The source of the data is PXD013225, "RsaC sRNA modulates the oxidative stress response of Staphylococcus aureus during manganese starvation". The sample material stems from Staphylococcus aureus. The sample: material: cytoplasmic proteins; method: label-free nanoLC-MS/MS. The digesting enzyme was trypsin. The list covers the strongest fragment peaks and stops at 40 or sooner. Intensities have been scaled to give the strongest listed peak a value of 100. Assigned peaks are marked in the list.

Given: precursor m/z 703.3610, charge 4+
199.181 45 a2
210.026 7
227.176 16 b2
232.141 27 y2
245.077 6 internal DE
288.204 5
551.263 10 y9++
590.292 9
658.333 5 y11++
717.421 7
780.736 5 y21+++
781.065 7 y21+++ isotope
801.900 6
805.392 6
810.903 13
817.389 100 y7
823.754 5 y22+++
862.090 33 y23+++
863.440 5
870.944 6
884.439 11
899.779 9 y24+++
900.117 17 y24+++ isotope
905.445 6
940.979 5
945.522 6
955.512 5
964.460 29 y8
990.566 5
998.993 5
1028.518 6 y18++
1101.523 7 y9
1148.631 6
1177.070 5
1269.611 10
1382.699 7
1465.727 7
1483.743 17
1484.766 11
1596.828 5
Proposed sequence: ILDEANVPVRSVSDLTHFPEIMDGR
How sure: 0.90
PTMs: none; Calculated monoisotopic mass: 2809.4069 Da; Explained intensity: 65%; Backbone bonds with an ion: 10 of 24; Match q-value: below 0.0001; Source protein: Bifunctional purine biosynthesis protein PurH (purH, P67543); Protein positions: 37-61; Species: Staphylococcus aureus; Measured neutral mass: 2809.415 Da; Stretches of unproven order: A5-V7, P8-D14, L15-T16, P19-D23, G24-R25